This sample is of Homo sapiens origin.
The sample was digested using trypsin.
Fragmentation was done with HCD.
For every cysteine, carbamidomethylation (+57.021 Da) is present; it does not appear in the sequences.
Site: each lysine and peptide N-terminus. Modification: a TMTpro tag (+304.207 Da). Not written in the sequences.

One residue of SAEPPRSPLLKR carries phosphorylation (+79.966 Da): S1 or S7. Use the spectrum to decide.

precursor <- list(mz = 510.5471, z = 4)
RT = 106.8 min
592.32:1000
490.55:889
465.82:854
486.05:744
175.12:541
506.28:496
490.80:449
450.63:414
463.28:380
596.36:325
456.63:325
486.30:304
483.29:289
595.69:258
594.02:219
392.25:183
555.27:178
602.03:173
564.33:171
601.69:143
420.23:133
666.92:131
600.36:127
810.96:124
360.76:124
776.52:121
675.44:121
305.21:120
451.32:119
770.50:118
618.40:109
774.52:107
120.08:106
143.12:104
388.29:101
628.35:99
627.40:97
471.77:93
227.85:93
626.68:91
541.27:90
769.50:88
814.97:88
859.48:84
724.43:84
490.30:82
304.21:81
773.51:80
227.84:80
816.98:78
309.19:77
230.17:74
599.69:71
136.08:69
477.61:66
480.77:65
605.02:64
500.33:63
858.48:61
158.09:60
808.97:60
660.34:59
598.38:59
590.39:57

Take b(2) at 463.28, y(9)^3+ at 483.29 and b(3) at 592.32: this evidence fits S7 and not S1. The location is S7: SAEPPRS(ph)PLLKR.

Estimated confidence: very strong
Marked peaks:
592.32 → b(3)
465.82 → y(5)^2+
486.05 → precursor-H3PO4^4+
175.12 → y(1)
506.28 → b(7)-H3PO4^2+
463.28 → b(2)
486.30 → precursor-H3PO4^4+ 13C
483.29 → y(9)^3+
392.25 → b(1)
555.27 → b(7)^2+
564.33 → a(3)
360.76 → y(3)^2+
675.44 → y(9)-H3PO4^2+
305.21 → intact tag
471.77 → b(6)^2+
724.43 → y(9)^2+
304.21 → y(2)^2+
500.33 → y(6)-H3PO4^2+
158.09 → y(1)-NH3
660.34 → b(9)^2+
590.39 → y(2)-NH3